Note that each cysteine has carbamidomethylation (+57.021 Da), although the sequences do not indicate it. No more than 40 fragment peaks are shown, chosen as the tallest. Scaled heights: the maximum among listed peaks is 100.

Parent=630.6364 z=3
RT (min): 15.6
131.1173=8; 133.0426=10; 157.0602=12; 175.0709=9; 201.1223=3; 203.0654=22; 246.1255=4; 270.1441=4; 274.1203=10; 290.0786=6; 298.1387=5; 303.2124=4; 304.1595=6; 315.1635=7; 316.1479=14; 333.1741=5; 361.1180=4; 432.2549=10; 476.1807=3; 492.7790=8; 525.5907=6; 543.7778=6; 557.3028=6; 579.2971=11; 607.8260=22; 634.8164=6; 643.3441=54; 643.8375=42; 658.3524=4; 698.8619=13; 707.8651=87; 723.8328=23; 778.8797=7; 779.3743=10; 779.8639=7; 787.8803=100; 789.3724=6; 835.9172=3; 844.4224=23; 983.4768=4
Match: SDLCEATEAVRPEERK [99%]
PTMs: only the fixed ones
Molecular formula: C76H128N24O30S
Calculated mass: 1888.8949 Da
Precursor error: -4.0 ppm
From protein: ADAMTS-like protein 2 (Adamtsl2, Q7TSK7)
Taxon: Mus musculus
Termini: one end was not made by the enzyme
Residues whose order the peaks leave open: S1-D2, A9-R11, P12-E13, R15-K16
Peak annotations: 133.0426 [imm. C(cam)]; 175.0709 [a2]; 203.0654 [b2]; 246.1255 [internal LC-CO]; 274.1203 [internal LC]; 290.0786 [internal CE]; 298.1387 [b3-H2O]; 303.2124 [y2]; 316.1479 [b3]; 361.1180 [internal CEA]; 432.2549 [y3]; 476.1807 [b4]; 492.7790 [y8 2+]; 525.5907 [y13 3+]; 557.3028 [y9 2+]; 607.8260 [y10 2+]; 643.3441 [y11 2+]; 658.3524 [y5]; 698.8619 [y12-H2O 2+]; 707.8651 [y12 2+]; 778.8797 [y13-H2O 2+]; 779.3743 [y13-NH3 2+]; 787.8803 [y13 2+]; 844.4224 [y14 2+]

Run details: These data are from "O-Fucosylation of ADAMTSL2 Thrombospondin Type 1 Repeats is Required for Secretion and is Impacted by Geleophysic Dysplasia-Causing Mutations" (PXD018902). The sample analysed here came from Mus musculus. Recorded for this sample: strain: HEK293T (expression host); material: purified recombinant ADAMTSL2-Myc-6xHis protein. Peptides were produced with chymotrypsin as the protease. MS2 spectra: HCD, acquired on Q Exactive.